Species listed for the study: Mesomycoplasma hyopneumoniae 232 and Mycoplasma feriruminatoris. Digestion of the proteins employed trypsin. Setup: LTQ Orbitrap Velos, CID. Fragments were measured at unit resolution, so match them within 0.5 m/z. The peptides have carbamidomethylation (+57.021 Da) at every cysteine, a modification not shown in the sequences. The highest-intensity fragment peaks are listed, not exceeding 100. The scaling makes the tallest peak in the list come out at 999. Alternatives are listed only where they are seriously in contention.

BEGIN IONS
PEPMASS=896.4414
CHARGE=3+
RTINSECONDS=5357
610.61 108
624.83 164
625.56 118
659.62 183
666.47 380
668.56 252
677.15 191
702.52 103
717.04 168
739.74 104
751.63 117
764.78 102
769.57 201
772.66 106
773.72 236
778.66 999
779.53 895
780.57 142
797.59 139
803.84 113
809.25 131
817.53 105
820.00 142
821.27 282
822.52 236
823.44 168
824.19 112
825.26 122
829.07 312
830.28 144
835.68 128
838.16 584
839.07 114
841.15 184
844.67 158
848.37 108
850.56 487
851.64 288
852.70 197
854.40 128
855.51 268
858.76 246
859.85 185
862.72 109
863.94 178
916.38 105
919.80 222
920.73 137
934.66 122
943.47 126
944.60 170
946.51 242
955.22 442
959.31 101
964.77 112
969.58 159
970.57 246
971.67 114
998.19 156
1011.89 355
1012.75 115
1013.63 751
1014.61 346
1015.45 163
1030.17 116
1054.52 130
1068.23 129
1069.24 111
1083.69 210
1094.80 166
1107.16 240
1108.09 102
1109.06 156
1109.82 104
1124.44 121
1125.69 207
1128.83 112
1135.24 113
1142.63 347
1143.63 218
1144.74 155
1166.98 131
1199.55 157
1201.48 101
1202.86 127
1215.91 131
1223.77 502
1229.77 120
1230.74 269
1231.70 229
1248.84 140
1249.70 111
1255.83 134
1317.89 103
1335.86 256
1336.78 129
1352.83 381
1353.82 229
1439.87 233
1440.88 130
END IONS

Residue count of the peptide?
23 residues in total.

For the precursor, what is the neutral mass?
Using (m/z − 1.00728) × 3, the mass is 2686.302 Da.

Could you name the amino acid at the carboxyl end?
K = lysine.

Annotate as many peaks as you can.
{"666.47": "y6", "677.15": "y12++", "717.04": "b12++", "773.72": "b13++", "779.53": "y7", "780.57": "y7 13C", "797.59": "b6", "829.07": "b21+++ or b14-H2O++", "838.16": "b14++", "850.56": "y8", "851.64": "y8 13C", "919.80": "b15++", "955.22": "b16++", "1011.89": "b17++", "1013.63": "y9", "1014.61": "y9 13C", "1125.69": "b19++ or y10-NH3", "1142.63": "y10", "1143.63": "y10 13C", "1223.77": "y21++", "1230.74": "b10-H2O", "1255.83": "y11", "1352.83": "y12", "1353.82": "y12 13C", "1439.87": "y13", "1440.88": "y13 13C"}

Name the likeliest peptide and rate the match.
IKNDYYHQSVSPLEYALNNFSGK
Chance of being right: 99%
Lower-ranked matches: n/a